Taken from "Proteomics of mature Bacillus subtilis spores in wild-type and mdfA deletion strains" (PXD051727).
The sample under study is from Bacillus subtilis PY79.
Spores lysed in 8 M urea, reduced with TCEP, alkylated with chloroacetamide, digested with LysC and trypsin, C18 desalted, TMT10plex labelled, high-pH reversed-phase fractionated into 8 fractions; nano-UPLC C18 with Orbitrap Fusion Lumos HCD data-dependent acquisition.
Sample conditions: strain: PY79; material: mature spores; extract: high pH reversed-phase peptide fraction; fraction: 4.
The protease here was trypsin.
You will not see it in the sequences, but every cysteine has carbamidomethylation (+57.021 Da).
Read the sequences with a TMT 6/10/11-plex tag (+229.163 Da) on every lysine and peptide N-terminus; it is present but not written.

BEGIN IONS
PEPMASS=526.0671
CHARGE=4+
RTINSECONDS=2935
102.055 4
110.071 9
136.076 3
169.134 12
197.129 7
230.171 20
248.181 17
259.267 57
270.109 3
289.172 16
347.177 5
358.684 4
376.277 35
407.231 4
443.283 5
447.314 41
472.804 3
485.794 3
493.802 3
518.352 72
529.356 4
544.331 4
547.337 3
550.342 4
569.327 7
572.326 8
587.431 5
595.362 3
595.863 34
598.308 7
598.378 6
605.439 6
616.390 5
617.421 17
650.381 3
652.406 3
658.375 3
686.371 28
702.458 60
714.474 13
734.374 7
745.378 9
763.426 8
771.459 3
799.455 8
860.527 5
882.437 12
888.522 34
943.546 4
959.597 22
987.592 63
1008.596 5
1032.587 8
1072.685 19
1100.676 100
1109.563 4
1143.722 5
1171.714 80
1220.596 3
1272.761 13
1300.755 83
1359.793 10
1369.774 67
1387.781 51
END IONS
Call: KDGEVLAESPVAAK
Confidence in the match: high
Also possible: none close
Formula: C85[13C]12H164N19[15N]3O28
Mass error: -0.3 ppm
Explained intensity: 72%
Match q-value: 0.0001
From protein: D-alanyl-D-alanine carboxypeptidase DacF (dacF, P38422)
Organism: Bacillus subtilis
Measured neutral mass: 2100.239 Da
Order not fixed by the main ion series: G3-E4
Marked peaks: 376.28 -> y(1); 447.31 -> y(2); 518.35 -> y(3); 617.42 -> y(4); 714.47 -> y(5); 587.43 -> b(1); 702.46 -> b(2); 888.52 -> b(4); 987.59 -> b(5); 1100.68 -> b(6); 1171.71 -> b(7); 1300.76 -> b(8); 1387.78 -> b(9); 1369.77 -> b(9)-H2O; 860.53 -> a(4); 959.60 -> a(5); 1072.69 -> a(6); 1143.72 -> a(7); 1272.76 -> a(8); 1359.79 -> a(9); 169.13 -> int PV-CO; 197.13 -> int PV; 102.06 -> immonium E; 230.17 -> tag ion